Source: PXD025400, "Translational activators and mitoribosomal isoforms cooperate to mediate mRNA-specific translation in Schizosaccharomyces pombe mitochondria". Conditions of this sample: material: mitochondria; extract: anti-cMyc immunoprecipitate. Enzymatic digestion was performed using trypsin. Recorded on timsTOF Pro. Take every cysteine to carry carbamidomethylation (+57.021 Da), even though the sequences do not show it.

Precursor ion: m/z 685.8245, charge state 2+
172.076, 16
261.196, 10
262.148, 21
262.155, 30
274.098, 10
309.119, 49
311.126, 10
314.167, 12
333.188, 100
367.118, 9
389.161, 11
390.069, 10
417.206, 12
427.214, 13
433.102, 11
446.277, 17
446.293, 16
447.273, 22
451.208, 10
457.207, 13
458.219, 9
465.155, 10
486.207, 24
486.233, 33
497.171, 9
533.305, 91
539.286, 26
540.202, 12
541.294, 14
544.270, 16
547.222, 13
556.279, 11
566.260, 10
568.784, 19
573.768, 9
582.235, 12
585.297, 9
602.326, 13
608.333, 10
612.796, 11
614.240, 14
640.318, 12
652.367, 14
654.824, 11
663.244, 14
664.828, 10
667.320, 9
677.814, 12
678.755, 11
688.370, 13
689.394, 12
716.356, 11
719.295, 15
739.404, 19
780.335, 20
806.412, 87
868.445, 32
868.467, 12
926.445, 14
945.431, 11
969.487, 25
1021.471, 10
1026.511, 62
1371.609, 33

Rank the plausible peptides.
  ESQGTESISFASK, probability 99%

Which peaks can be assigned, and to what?
y5 = 539.29; y11-H2O²⁺ = 568.78; y12-NH3²⁺ = 612.80; b6-H2O = 614.24; y6 = 652.37; b7 = 719.30; y7 = 739.40; y8 = 868.45; y9 = 969.49; y10 = 1026.51

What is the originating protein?
Uncharacterized protein C428.10 (SPBC428.10, O94358), residues 322 to 334.

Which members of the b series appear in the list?
b7.

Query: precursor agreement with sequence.
Since the calculated m/z is 685.8253, the error works out to -1.2 ppm.

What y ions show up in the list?
y5, y6, y7, y8, y9 and y10.